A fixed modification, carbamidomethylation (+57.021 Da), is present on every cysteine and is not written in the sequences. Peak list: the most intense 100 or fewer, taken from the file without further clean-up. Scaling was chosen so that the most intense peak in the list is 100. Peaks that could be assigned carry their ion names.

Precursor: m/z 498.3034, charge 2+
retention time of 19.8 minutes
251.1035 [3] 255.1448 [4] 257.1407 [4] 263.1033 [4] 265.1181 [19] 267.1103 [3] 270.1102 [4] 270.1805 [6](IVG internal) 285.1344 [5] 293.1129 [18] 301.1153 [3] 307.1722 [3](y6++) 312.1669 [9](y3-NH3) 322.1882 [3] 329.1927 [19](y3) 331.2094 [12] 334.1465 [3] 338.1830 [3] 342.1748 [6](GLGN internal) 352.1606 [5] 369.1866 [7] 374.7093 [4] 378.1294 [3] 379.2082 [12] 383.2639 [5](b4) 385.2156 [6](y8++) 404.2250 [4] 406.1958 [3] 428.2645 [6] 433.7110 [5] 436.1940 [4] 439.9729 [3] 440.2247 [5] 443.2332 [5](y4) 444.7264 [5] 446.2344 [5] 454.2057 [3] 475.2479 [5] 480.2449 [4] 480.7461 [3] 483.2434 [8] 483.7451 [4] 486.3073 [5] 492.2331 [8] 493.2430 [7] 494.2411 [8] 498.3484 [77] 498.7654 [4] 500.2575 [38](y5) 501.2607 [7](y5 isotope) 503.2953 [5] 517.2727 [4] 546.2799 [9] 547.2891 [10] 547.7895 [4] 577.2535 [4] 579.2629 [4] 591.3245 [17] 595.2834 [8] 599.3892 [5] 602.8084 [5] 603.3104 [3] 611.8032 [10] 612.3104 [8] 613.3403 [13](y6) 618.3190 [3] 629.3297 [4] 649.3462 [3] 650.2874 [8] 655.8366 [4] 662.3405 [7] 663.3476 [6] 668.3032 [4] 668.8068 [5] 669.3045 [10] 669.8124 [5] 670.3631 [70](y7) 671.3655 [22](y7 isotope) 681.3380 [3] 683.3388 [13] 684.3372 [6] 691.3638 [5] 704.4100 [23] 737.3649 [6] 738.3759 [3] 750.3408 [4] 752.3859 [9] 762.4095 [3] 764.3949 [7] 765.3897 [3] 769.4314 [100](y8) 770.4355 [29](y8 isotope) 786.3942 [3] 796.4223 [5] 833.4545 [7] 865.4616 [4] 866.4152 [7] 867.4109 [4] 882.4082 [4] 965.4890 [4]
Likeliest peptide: LIVGLGNPGR
Confidence in the match: 99%
Could also be: nothing close
Chemical formula: C44H78N14O12; Precursor error: -0.1 ppm; Intensity explained: 37%; Backbone bonds with an ion: 6 of 9; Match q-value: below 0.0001; From protein: Peptidyl-tRNA hydrolase (pth, Q1D292); Position in protein: 3-12; Species: Myxococcus xanthus; Observed mass: 994.592 Da

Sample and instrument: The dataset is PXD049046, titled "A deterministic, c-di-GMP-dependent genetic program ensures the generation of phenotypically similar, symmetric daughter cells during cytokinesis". The sample analysed here came from Myxococcus xanthus. Experimental condition: material: cells; treatment: biotin 100 µM and cephalexin 35 µg/ml; time: 4 h; medium: 1% CTT liquid medium; extract: streptavidin enrichment of biotinylated proteins, on-bead tryptic digest. Protein digestion was performed with trypsin. For these measurements the instrument was Orbitrap Exploris 480 and fragmentation was done by HCD.